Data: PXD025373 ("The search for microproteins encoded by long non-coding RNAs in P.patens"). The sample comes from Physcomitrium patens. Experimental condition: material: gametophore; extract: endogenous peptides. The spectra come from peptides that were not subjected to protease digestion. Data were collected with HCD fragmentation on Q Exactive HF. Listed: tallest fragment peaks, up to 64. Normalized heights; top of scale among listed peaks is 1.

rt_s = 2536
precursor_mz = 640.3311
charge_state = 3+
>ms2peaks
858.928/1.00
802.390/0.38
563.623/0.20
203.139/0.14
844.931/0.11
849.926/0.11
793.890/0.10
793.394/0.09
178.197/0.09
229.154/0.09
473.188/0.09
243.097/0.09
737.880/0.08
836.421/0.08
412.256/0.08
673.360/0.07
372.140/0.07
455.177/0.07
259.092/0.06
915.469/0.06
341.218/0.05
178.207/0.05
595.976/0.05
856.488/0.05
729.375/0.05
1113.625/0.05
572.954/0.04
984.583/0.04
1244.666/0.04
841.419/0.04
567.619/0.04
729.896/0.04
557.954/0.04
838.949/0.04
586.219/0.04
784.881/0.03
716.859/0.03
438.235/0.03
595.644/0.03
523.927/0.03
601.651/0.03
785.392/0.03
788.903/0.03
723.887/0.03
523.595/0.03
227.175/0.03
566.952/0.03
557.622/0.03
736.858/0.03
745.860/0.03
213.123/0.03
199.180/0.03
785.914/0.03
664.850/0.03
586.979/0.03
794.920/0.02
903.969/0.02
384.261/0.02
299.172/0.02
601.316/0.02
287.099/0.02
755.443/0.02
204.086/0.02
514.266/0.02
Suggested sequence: [+42.0106]-AEETMEKTKKVDGNLLA (confidence 0.90)
Modifications: acetylation on the N-terminus | Matched intensity: 53% | Bond coverage: 7 of 16 | Source protein: 2-hydroxyacyl-CoA lyase (LOC112279961, A9TV75) | Precursor neutral mass: 1917.971 Da | Stretches of unproven order: A1-E2, M5-D12, G13-N14
What each peak is: y2 +LA = 203.14, y15++ = 838.95, b2 +[+42.0106]-AE = 243.10, b3 +E = 372.14, b4 +T = 473.19, b12++ = 716.86, b14++ +GN = 802.39, b15++ +L = 858.93, b16++ +L = 915.47, y4-H2O = 412.26, b4-H2O = 455.18, b5-H2O = 586.22, b13-NH3++ = 736.86, b15-H2O++ = 849.93, int LL-CO = 199.18, int LL = 227.18, int EE = 259.09, int DGN = 287.10, int NLL = 341.22